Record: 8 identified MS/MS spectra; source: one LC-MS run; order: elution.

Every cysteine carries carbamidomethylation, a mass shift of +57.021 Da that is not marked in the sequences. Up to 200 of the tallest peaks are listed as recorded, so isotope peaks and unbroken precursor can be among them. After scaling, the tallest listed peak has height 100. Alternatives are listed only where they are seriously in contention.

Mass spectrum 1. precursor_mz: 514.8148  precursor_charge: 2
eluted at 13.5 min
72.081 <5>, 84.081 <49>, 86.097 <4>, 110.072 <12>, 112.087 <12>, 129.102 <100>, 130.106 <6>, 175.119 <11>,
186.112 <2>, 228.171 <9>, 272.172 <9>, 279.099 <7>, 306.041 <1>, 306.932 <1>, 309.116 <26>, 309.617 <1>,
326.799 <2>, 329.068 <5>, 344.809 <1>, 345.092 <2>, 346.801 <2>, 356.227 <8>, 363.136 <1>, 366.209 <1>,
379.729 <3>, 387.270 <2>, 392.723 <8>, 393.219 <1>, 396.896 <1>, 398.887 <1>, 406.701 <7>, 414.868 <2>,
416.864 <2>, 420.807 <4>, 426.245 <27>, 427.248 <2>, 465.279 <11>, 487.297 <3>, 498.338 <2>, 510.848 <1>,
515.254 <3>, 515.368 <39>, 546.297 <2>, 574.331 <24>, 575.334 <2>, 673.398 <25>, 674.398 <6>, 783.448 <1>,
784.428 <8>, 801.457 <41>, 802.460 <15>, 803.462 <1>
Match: VKQVSSKPR (confidence 99%)
Modifications: none
What each peak is:
72.081 imm V
84.081 imm K-NH3
112.087 imm R-NH3
175.119 y1
228.171 b2
272.172 y2
356.227 b3
392.723 y7-NH3++
465.279 y8++
487.297 y4
574.331 y5
575.334 y5 isotope
673.398 y6
674.398 y6 isotope
783.448 y7-H2O
784.428 y7-NH3
801.457 y7
802.460 y7 isotope
803.462 y7 2nd isotope

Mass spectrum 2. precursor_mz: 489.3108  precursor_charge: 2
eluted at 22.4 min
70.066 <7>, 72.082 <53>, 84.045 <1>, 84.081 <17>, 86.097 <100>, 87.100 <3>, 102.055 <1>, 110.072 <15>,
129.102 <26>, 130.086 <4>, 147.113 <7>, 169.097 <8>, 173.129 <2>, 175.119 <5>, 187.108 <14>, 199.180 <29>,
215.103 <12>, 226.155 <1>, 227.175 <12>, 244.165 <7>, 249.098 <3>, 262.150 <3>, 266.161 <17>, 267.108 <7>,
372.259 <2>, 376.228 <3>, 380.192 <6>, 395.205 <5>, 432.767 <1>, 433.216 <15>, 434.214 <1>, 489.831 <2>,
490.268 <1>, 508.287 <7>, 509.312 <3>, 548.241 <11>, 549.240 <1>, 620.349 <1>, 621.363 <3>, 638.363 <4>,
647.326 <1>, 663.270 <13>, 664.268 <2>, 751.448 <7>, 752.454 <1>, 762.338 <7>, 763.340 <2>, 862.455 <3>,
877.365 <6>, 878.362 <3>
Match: ILIEHKPK (confidence 99%)
Modifications: none
What each peak is:
70.066 imm P
84.045 imm E-H2O
84.081 imm K-NH3
86.097 imm L/I
87.100 imm L/I isotope
102.055 imm E
110.072 imm H
129.102 y1-H2O
130.086 y1-NH3
147.113 y1
199.180 a2
226.155 y2-H2O
227.175 b2
244.165 y2
249.098 internal-EH-H2O
266.161 internal-HK
267.108 internal-EH
372.259 y3
376.228 y6++
380.192 internal-IEH
395.205 internal-EHK
432.767 y7++
508.287 internal-IEHK
509.312 y4
620.349 y5-H2O
638.363 y5
751.448 y6
752.454 y6 isotope
Likely interfering peptide: VDVDDGNSR [z=2] - y1 175.119, b2 215.103, y2 262.150, y4 433.216, y5 548.241, y6 663.270, y7 762.338, y8 877.365

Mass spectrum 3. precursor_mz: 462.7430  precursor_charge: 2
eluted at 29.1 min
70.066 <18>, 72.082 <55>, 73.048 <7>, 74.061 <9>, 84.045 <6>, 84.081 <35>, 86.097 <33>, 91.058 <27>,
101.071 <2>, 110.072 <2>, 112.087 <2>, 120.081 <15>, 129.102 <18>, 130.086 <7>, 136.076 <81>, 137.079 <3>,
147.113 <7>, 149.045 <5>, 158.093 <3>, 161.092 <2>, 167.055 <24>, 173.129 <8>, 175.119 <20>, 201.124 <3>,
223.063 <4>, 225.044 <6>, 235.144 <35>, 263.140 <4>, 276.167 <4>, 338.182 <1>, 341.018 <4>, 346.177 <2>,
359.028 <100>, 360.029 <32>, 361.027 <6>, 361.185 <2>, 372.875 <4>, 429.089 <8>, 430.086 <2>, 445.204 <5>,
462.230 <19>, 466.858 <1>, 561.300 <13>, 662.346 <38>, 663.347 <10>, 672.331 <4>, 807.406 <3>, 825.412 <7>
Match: VYTVTGER (confidence 99%)
Modifications: none
What each peak is:
72.082 imm V
74.061 imm T
84.045 imm E-H2O
112.087 imm R-NH3
136.076 imm Y
137.079 imm Y isotope
158.093 y1-NH3
173.129 internal-TV-CO
175.119 y1
201.124 internal-TV
235.144 a2
263.140 b2
346.177 b3-H2O
361.185 y3
445.204 y4-NH3
561.300 y5
662.346 y6
663.347 y6 isotope
807.406 y7-H2O
825.412 y7

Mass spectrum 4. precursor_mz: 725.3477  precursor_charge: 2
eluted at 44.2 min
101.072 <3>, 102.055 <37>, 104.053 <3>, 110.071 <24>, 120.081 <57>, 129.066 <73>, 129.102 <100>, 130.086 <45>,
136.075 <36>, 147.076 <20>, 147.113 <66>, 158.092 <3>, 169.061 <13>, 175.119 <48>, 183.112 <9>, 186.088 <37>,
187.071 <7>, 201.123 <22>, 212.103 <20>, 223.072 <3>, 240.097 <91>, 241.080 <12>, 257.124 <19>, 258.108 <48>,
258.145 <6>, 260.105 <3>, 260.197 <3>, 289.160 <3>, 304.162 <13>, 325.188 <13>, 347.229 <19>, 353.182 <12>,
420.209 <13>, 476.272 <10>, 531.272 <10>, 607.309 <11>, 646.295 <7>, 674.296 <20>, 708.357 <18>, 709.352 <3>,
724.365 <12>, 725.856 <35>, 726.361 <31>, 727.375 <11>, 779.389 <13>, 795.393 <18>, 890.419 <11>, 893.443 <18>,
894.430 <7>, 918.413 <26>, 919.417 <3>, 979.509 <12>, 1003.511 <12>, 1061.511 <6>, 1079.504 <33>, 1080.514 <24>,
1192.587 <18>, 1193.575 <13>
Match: EQLGENATMESIK (confidence 99%)
Modifications: none
What each peak is:
101.072 imm Q
102.055 a1
104.053 imm M
129.102 y1-H2O
130.086 y1-NH3
147.113 y1
158.092 internal-NA-CO
169.061 internal-GE-H2O
183.112 internal-SI-H2O
186.088 internal-NA
187.071 internal-GE
201.123 internal-SI
240.097 b2-H2O
241.080 b2-NH3
258.108 b2
260.197 y2
347.229 y3
353.182 b3-H2O
476.272 y4
607.309 y5
708.357 y6
779.389 y7
893.443 y8
1079.504 y10
1080.514 y10 isotope
1192.587 y11

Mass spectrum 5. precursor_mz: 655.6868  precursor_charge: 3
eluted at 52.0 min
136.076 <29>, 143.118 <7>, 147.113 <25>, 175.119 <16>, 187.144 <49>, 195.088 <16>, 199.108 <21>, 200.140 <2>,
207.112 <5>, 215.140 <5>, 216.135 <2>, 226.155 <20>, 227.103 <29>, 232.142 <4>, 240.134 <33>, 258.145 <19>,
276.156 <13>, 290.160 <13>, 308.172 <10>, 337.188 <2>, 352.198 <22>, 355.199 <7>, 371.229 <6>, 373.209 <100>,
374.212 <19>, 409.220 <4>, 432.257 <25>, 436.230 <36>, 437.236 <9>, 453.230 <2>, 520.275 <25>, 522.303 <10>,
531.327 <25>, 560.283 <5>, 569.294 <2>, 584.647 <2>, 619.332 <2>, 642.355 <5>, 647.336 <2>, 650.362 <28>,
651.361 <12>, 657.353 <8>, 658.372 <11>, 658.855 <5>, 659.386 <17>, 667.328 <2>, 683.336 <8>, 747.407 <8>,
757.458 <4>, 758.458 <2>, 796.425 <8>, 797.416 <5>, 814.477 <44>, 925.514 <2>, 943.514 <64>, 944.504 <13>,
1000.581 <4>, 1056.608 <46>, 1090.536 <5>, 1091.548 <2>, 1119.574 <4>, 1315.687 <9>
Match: TLHGLQPKEDVNIFPEK (confidence 99%)
Modifications: none
What each peak is:
147.113 y1
187.144 a2
215.140 b2
258.145 y2-H2O
276.156 y2
308.172 internal-LHG
352.198 b3
355.199 y3-H2O
373.209 y3
374.212 y3 isotope
409.220 b4
436.230 internal-HGLQ
437.236 internal-HGLQ isotope
520.275 y4
522.303 b5
569.294 internal-PKEDV
650.362 b6
651.361 b6 isotope
683.336 internal-PKEDVN
747.407 b7
1090.536 y9
1091.548 y9 isotope
1119.574 b10
1315.687 y11

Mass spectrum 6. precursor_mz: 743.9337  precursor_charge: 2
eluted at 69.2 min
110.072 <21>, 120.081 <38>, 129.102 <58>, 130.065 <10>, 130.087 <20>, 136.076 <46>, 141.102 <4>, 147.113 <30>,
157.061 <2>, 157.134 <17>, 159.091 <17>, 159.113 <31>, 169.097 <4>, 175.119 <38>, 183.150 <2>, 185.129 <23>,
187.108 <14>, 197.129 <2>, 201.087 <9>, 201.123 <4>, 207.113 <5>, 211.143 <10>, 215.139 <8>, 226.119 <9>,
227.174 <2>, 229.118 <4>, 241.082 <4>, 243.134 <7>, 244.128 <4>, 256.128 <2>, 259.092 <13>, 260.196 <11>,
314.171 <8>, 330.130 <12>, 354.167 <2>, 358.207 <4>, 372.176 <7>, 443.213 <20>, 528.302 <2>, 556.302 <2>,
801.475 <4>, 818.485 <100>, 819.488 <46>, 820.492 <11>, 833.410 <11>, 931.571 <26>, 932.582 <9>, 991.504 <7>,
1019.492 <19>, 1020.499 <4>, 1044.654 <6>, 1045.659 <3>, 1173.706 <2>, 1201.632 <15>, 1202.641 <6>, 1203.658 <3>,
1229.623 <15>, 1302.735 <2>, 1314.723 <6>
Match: LAEELLPSAIFKR (confidence 99%)
Modifications: none
What each peak is:
120.081 imm F
157.134 a2
175.119 y1
185.129 b2
256.128 internal-PSA
314.171 b3
330.130 internal-AEE
354.167 internal-EEL-H2O
372.176 internal-EEL
443.213 b4
528.302 a5
556.302 b5
818.485 y7
819.488 y7 isotope
820.492 y7 2nd isotope
931.571 y8
932.582 y8 isotope
1044.654 y9
1045.659 y9 isotope
1173.706 y10
1302.735 y11

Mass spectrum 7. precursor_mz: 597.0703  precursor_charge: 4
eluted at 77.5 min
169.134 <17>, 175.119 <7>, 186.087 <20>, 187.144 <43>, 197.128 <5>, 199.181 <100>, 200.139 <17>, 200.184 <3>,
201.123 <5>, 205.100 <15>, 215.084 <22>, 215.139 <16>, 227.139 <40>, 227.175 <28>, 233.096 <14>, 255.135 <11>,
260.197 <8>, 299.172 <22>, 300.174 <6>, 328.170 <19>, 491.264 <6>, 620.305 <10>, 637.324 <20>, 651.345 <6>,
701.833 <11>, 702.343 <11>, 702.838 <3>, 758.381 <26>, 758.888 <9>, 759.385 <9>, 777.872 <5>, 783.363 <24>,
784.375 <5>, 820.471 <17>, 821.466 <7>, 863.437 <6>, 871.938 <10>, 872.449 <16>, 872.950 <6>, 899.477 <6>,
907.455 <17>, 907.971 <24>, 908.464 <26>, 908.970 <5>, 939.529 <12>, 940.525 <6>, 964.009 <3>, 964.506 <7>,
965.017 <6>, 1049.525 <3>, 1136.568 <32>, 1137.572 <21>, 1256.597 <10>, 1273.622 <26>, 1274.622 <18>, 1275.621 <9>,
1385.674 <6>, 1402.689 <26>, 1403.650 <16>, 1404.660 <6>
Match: LIMTLANLIEHSNDRQEFLK (confidence 99%)
Modifications: none
What each peak is:
186.087 internal-AN
187.144 internal-TL-CO
197.128 internal-TL-H2O
199.181 a2
200.184 a2 isotope
205.100 internal-MT-CO
215.084 internal-MT-H2O
215.139 internal-TL
227.175 b2
233.096 internal-MT
260.197 y2
299.172 internal-LAN
300.174 internal-LAN isotope
637.324 y10++
701.833 y11++
758.381 y12++
758.888 y12++ isotope
759.385 y12++ 2nd isotope
820.471 y6
863.437 y14-NH3++
871.938 y14++
907.455 y15++
964.009 y16++
1049.525 y8
1136.568 y9
1137.572 y9 isotope
1256.597 y10-NH3
1273.622 y10
1274.622 y10 isotope
1275.621 y10 2nd isotope
1402.689 y11

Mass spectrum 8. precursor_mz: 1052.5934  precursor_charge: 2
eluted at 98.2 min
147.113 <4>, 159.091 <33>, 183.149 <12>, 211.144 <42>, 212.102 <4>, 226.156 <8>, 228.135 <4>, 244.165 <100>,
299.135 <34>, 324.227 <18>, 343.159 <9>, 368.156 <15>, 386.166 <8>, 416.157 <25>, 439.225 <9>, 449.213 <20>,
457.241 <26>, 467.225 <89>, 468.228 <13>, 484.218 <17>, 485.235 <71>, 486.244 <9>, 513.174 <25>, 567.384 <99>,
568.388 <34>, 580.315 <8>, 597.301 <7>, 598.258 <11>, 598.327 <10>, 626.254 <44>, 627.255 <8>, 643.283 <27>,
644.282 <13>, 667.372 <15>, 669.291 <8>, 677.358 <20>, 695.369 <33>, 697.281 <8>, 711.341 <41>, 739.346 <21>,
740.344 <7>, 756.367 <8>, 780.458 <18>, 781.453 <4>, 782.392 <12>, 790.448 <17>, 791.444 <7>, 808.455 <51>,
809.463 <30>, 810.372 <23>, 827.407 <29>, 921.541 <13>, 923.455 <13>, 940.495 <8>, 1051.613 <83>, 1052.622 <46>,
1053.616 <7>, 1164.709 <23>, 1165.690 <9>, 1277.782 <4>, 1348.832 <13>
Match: GGWDNLLAIIPGGSSVPLIPK (confidence 90%)
Modifications: none; From protein: NADH dehydrogenase [ubiquinone] flavoprotein 1, mitochondrial (At5g08530, Q9FNN5); Location: 332-352
What each peak is:
147.113 y1
159.091 imm W
183.149 internal-IP-CO
211.144 internal-IP
212.102 internal-PGG
226.156 y2-H2O
228.135 internal-NL
244.165 y2
299.135 internal-PGGS
324.227 internal-IIP
343.159 internal-DNL
386.166 internal-PGGSS
416.157 b4
485.235 internal-PGGSSV
513.174 b5-NH3
567.384 y5
568.388 y5 isotope
626.254 b6-NH3
627.255 b6-NH3 isotope
643.283 b6
644.282 b6 isotope
739.346 b7-NH3
740.344 b7-NH3 isotope
756.367 b7
810.372 b8-NH3
827.407 b8
923.455 b9-NH3
940.495 b9
1164.709 y12
1277.782 y13
1348.832 y14

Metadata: Sample: Arabidopsis thaliana. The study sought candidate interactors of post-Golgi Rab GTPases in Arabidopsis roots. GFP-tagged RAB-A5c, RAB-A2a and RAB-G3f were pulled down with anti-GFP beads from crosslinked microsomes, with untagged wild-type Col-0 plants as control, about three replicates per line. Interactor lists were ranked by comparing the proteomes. Protease used: trypsin. Recorded on Q Exactive.